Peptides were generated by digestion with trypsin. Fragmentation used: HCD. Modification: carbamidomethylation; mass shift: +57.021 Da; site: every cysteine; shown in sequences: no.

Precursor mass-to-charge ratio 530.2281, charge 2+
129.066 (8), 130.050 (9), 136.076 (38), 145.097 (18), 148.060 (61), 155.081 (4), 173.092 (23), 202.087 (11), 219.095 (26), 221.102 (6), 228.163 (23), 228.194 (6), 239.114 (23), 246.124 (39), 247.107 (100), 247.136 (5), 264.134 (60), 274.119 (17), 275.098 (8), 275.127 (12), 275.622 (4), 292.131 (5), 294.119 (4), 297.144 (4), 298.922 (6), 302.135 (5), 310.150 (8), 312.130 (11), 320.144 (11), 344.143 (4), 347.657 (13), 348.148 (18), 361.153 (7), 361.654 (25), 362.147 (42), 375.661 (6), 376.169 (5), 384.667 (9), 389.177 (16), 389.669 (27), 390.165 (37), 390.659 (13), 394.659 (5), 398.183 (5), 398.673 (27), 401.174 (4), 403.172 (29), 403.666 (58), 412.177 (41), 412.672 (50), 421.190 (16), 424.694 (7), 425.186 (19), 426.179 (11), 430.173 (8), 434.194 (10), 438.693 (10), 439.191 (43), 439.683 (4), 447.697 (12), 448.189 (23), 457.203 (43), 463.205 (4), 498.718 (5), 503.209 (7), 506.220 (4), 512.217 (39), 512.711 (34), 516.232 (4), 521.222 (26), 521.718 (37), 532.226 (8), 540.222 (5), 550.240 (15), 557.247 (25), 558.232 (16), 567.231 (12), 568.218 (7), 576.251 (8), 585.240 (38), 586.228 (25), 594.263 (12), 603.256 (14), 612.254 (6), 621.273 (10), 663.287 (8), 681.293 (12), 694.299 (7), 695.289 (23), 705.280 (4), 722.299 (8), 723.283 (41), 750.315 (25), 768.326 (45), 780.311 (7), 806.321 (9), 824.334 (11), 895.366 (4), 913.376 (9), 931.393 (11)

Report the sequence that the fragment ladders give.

The precursor at m/z 530.2281 with charge 2+ has a neutral mass of 1058.442 Da.

y ladder from the C-terminus, baseline water + proton = 19.018:
y1 148.060: +129.042 = E
y2 219.095: +71.035 = A
y3 320.144: +101.049 = T
y4 457.203: +137.059 = H
y5 594.263: +137.060 = H
y6 681.293: +87.030 = S
y7 768.326: +87.033 = S
y8 931.393: +163.067 = Y
The last y ion falls 128.06 short of MH+, which corresponds to Q

b ladder as read from the N-terminus, with a proton (1.007) as the base:
b2 292.131: +291.124 = perhaps Q + Y (order unknown)
b 603.256: +311.125 = a gap of unknown composition

Spectrum assigned to QYSSHHTAE (calc. 1058.442 Da).

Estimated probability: 99%
Ion assignments: y1 = 148.060, y2 = 219.095, y3 = 320.144, y4 = 457.203, y5 = 594.263, y6 = 681.293, y7 = 768.326, y7(2+) = 384.667, y8 = 931.393, b2 = 292.131, b5 = 603.256, y1-H2O = 130.050, y3-H2O = 302.135, y4-H2O = 439.191, y5-H2O = 576.251, y6-H2O = 663.287, y7-H2O = 750.315, y7-H2O(2+) = 375.661, y8-H2O = 913.376, b2-H2O = 274.119, b2-NH3 = 275.098, b3-H2O = 361.153, b4-H2O = 448.189, b5-H2O = 585.240, b5-NH3 = 586.228, b6-H2O = 722.299, b6-NH3 = 723.283, b6-H2O(2+) = 361.654, b6-NH3(2+) = 362.147, b7-NH3 = 824.334, b7-H2O(2+) = 412.177, b7-NH3(2+) = 412.672, b8-NH3 = 895.366, b8-H2O(2+) = 447.697, a2 = 264.134, prec-H2O(2+) = 521.222, prec-NH3(2+) = 521.718, int. TA-CO = 145.097, int. TA-H2O = 155.081, int. TA = 173.092, int. HT-H2O = 221.102, int. HT = 239.114, int. HH = 275.127, int. SSH-H2O = 294.119, int. HTA = 310.150, int. SSH = 312.130, int. HHT = 376.169, int. SHHT = 463.205, imm(Y) = 136.076